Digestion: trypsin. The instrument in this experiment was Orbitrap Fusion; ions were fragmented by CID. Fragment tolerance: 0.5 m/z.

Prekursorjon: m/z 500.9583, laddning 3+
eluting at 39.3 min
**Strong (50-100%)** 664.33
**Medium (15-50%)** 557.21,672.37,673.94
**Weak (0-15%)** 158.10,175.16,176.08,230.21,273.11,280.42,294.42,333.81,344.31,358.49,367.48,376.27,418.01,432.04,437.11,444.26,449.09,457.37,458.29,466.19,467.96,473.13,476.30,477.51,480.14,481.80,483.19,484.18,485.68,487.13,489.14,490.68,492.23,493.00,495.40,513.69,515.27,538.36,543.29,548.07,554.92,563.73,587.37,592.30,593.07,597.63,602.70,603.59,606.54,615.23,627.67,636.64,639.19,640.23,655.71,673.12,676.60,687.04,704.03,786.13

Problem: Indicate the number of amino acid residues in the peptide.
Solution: It has 8 residues.

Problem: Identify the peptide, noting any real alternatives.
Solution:
1. (+229.16)-K(+229.16)QFYSVDR	0.98

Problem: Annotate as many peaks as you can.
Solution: 664.33 b(7)++; 557.21 b(5)++; 495.40 parent-H2O+++; 175.16 y(1); 606.54 b(6)++; 432.04 b(3)++; 639.19 y(5); 476.30 y(4)

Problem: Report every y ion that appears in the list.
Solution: y1, y4 and y5.